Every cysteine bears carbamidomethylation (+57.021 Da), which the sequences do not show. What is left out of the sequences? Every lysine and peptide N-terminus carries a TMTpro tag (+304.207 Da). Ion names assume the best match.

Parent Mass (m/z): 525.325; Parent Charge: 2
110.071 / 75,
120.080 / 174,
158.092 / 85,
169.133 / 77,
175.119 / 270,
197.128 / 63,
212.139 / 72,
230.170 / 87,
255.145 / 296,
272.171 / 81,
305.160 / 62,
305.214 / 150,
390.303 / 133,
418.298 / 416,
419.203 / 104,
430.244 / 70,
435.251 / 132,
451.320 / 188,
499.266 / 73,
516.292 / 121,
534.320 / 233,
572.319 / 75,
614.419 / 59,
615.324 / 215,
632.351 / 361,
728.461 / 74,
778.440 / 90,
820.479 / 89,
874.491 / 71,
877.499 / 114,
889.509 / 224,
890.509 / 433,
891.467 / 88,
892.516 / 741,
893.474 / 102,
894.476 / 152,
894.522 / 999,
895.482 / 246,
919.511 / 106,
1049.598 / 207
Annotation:
120.080	imm(F)
158.092	y1-NH3
175.119	y1
305.160	y2-NH3
305.214	whole tag
390.303	a1
418.298	b1
419.203	y4-NH3
614.419	b3
615.324	y6-NH3
632.351	y6
728.461	b5
Candidates:
1. LPVGGFR (firm, 98%)
Modified residues: only the fixed ones; Monoisotopic mass: 1048.6354 Da; Intensity explained: 28%; Cleavages seen: 4 of 6; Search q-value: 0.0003; From protein: E3 ubiquitin-protein ligase TRIP12 (Trip12, G5E870); Residues: 1957-1963; Organism: Mus musculus; Measured neutral mass: 1048.635 Da; Residues the ladder does not order: P2-V3

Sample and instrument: The sample derives from Mus musculus. Peptides were produced with trypsin as the protease. MS/MS acquired on Orbitrap Fusion Lumos.